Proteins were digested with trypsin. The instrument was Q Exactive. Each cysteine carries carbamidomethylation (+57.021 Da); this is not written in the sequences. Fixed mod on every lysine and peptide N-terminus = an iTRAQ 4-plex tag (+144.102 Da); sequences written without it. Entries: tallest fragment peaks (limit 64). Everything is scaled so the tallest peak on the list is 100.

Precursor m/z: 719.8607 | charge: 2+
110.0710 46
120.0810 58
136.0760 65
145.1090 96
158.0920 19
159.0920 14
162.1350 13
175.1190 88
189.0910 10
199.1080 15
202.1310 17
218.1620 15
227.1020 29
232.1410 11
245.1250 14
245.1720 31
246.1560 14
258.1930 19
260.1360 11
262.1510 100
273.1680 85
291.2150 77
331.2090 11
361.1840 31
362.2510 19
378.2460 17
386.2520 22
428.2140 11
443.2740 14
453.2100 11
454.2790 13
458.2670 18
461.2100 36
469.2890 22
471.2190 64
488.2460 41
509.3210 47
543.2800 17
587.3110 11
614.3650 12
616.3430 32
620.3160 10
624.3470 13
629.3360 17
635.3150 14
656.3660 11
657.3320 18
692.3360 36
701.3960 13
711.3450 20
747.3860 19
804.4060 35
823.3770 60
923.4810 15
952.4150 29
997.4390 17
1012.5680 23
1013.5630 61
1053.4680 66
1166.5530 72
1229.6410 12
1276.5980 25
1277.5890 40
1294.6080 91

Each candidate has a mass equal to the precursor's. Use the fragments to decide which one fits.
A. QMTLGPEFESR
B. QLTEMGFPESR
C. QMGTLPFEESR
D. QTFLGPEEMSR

B

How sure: high, 99%
Fragment ions:
- y1, 175.1190
- y2, 262.1510
- y4, 488.2460
- y5, 635.3150
- y6, 692.3360
- y7, 823.3770
- y8, 952.4150
- y9, 1053.4680
- y10, 1166.5530
- b1, 273.1680
- b2, 386.2520
- b4, 616.3430
- b5, 747.3860
- b6, 804.4060
- y1-NH3, 158.0920
- y2-NH3, 245.1250
- y4-NH3, 471.2190
- b3-H2O, 469.2890
- a1, 245.1720
- prec-NH3++, 711.3450
- internal PE-CO, 199.1080
- internal PE, 227.1020
- imm F, 120.0810
- cleaved tag, 145.1090